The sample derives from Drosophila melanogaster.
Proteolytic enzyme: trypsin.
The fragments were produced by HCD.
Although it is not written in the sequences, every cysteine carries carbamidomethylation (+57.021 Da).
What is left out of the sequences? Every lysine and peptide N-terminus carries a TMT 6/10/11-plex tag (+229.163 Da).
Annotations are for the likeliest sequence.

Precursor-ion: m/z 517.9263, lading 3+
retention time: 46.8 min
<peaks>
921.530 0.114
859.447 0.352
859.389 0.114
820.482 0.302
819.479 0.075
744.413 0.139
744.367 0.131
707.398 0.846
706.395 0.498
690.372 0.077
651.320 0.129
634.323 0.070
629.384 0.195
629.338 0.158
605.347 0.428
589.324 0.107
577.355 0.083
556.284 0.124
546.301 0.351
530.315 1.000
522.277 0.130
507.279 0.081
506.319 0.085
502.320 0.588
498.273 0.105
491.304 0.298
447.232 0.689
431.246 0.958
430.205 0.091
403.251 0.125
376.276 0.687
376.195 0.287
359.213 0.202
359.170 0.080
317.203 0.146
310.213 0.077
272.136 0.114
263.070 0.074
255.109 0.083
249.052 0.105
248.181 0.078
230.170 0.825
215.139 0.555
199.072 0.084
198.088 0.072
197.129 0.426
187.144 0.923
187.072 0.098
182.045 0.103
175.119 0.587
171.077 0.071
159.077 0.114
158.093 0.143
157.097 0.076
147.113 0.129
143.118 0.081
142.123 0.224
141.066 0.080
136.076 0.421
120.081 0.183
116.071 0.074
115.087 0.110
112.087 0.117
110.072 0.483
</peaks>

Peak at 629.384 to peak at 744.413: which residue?
The step is 115.029; aspartate (D) has residue mass 115.027 and matches it.

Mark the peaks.
y1 +R = 175.12 | y3 +SN = 376.20 | y4 +A = 447.23 | y5 +V = 546.30 | b1 +S = 317.20 | b2 +N = 431.25 | b3 +V = 530.32 | b4 +V = 629.38 | b5 +D = 744.41 | y1-NH3 = 158.09 | y2-NH3 = 272.14 | y3-NH3 = 359.17 | y4-NH3 = 430.21 | y6-CH4SO = 629.34 | y7-CH4SO = 744.37 | y8-CH4SO = 859.39 | a2 = 403.25 | a3 = 502.32 | R-NH3 immonium = 112.09 | cleaved tag = 230.17

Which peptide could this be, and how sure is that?
SNVVDDM[+15.9949]VASNR (confidence 99%)

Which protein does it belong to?
Inositol-3-phosphate synthase (Inos, O97477), residues 361 to 372.

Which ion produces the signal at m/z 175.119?
At m/z 175.119: y1, corresponding to the last residue (R), charge 1+.